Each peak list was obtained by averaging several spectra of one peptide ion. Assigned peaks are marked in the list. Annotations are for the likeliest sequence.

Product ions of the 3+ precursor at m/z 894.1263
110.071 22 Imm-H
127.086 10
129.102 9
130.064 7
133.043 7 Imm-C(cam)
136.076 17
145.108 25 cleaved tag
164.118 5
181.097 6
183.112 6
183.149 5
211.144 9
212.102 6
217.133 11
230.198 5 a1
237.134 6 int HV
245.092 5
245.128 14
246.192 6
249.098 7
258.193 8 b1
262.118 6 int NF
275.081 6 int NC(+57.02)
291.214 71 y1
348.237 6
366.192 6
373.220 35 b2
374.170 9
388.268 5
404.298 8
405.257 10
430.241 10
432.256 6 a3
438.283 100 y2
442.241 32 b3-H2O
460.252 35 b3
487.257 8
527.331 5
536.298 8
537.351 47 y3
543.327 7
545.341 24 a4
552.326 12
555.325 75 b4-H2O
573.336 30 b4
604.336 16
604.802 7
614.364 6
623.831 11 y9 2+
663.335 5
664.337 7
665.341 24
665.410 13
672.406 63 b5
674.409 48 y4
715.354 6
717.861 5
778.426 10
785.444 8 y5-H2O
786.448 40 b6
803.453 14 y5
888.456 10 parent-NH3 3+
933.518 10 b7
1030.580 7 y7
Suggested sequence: (+144.10)-LDSIVNFNC(+57.02)NLSENLEHVFK(+144.10), 0.99
Mods: an iTRAQ 4-plex tag on the N-terminus, carbamidomethylation on C9 and an iTRAQ 4-plex tag on K20; Share of listed intensity explained: 70%; Cleavages seen: 14 of 19

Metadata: The biological source of the sample is Plasmodium falciparum. Peptide fragmentation: HCD.